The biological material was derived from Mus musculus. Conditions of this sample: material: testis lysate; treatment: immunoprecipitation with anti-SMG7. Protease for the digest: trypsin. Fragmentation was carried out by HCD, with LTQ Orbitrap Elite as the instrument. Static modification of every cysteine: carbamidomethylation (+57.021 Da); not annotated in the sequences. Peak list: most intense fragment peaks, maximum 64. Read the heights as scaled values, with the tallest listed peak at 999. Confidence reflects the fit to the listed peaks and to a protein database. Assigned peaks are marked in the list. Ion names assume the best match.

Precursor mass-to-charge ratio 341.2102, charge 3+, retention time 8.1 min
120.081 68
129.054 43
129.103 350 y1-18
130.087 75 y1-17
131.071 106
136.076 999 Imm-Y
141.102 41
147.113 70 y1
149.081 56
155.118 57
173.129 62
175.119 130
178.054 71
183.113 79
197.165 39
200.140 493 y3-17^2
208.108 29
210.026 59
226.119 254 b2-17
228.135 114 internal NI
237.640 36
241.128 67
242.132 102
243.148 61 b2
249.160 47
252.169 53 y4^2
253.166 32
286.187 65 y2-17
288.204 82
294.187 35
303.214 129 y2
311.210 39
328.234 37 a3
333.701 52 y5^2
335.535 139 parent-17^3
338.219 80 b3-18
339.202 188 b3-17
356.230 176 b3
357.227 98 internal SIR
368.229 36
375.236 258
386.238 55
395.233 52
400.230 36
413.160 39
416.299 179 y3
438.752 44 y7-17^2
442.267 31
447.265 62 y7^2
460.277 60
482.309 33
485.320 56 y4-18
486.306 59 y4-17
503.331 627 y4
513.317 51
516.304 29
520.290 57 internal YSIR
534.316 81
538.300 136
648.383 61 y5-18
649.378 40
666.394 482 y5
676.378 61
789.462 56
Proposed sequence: KNIYSIRK [near certain, 99%]
Modifications: none | Cleavages seen: 7 of 7 | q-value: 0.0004 | Protein match: Immunoglobulin G-binding protein A (spa, P38507) | Location: 4-11 | Taxon: Staphylococcus aureus